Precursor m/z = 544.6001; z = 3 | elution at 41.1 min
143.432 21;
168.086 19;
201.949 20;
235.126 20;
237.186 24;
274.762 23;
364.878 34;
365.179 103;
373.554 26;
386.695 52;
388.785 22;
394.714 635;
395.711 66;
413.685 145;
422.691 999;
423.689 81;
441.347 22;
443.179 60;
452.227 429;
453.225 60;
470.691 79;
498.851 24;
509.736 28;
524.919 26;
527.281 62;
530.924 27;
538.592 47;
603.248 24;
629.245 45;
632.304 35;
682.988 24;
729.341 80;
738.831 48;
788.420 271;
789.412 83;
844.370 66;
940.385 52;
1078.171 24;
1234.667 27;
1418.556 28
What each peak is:
mz,ion
422.691,b6^2
394.714,y7^2
452.227,y8^2
788.420,y7
413.685,b6-H2O^2
365.179,b5^2
729.341,b5
844.370,b6
538.592,prec-H2O^3
509.736,y9^2
Call: [Acetyl]-MQRRDDPAARMSR
Estimated confidence: 0.90
Close rivals: none
Mods: acetylation on the N-terminus
Precursor mass error: +0.3 ppm
Explained intensity: 71%
Bond coverage: 3 of 12
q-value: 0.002
Source protein: KH domain-containing, RNA-binding, signal transduction-associated protein 1 (KHDRBS1, Q07666)
Location: 1-13
Species: Homo sapiens
Measured neutral mass: 1630.778 Da
Order not fixed by the main ion series: M1-R4, P7-R13

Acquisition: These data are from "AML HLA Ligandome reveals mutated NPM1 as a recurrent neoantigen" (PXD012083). The sample under study is from Homo sapiens. Experimental condition: material: peripheral blood mononuclear cells; clinical group: acute myeloid leukemia; extract: HLA-bound peptides (immunoprecipitation). The analysis was done without digesting the sample with a protease. Which fragmentation method? CID.